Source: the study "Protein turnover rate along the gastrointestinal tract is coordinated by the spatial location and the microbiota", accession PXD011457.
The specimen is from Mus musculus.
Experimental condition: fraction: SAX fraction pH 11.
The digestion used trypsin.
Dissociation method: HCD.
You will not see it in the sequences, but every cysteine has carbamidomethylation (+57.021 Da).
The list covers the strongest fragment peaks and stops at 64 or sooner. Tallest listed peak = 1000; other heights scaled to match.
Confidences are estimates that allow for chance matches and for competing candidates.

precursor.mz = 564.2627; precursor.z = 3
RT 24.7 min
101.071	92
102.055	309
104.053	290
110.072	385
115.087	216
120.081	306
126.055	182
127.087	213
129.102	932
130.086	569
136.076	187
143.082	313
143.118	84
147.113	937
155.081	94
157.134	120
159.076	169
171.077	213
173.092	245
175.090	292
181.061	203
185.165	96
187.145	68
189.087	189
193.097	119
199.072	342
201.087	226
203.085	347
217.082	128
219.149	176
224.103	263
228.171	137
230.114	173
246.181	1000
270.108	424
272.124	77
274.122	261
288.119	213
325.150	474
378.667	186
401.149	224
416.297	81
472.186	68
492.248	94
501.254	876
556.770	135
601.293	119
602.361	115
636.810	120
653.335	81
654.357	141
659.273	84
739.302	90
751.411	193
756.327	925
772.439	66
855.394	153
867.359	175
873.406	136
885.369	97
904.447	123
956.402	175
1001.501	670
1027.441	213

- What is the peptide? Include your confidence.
  ESAMAAEPGGSRGEDVK, confident, 99%

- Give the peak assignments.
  [(102.055, "a(1)"), (104.053, "imm(M)"), (115.087, "int(AA-CO)"), (127.087, "int(PG-CO)"), (129.102, "y(1)-H2O"), (130.086, "y(1)-NH3"), (143.082, "int(AA)"), (147.113, "y(1)"), (155.081, "int(PG)"), (159.076, "int(SA)"), (173.092, "int(AE-CO)"), (175.090, "int(AM-CO)"), (189.087, "a(2)"), (199.072, "b(2)-H2O"), (201.087, "int(AE)"), (203.085, "int(AM)"), (217.082, "b(2)"), (228.171, "y(2)-H2O"), (246.181, "y(2)"), (270.108, "b(3)-H2O"), (272.124, "int(AAE)"), (274.122, "int(AMA)"), (288.119, "b(3)"), (401.149, "b(4)-H2O"), (472.186, "b(5)-H2O"), (492.248, "y(10)-H2O++"), (501.254, "y(10)++"), (556.770, "y(11)-H2O++"), (601.293, "y(12)++"), (636.810, "y(13)++"), (904.447, "y(9)"), (1001.501, "y(10)")]

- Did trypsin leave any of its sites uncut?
  1, C-terminal to R12.

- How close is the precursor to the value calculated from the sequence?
  That is an error of +2.0 ppm, since the calculated m/z is 564.2615.